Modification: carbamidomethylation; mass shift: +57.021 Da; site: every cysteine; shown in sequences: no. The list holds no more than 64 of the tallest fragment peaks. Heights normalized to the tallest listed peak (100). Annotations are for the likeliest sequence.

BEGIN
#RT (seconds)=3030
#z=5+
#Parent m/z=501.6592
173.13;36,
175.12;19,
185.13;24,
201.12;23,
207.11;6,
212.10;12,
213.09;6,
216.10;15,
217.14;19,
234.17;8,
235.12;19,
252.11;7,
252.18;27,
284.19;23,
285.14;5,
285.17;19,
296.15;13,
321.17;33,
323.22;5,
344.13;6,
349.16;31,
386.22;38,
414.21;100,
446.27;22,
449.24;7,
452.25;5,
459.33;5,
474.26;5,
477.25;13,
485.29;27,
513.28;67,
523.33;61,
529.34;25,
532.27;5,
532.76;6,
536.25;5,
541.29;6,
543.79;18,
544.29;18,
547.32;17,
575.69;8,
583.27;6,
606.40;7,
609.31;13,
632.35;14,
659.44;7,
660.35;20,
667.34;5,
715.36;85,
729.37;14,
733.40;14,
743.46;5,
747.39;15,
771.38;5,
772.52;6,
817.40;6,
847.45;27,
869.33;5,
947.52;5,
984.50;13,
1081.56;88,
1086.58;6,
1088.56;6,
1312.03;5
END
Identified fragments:
* 414.21 = b3
* 1081.56 = y9
* 715.36 = y13²⁺
* 513.28 = b4
* 386.22 = a3
* 173.13 = internal SL-CO
* 349.16 = internal PHN
* 485.29 = a4
* 847.45 = y7
* 185.13 = internal AI
* 201.12 = internal SL
* 446.27 = y4
* 660.35 = b5
* 175.12 = y1
* 285.17 = b2
* 235.12 = internal HP
* 547.32 = y5
* 216.10 = internal SQ
* 747.39 = b6
* 733.40 = y6
* 729.37 = b6-H2O
* 632.35 = a5
* 984.50 = y8
* 477.25 = y13³⁺
* 212.10 = internal PGG
* 252.11 = internal HN
* 541.29 = y9²⁺
* 532.76 = y9-NH3²⁺
* 532.27 = y9-H2O²⁺
Top candidate: RQEVFSLSQPGGHPHNWTAISR
Confidence: 99%
Mods: none
Molecular formula: C110H166N36O32
Precursor error: +5.1 ppm
Organism: Homo sapiens
Neutral mass: 2503.260 Da
Residues the ladder does not order: R1-Q2, L7-Q9, P10-H13, A19-S21

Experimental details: Taxonomy: Homo sapiens. Sample conditions: material: cultured colon cancer cells; method: Q Exactive LC-MS/MS. The proteins were cleaved with trypsin. The method of fragmentation was HCD.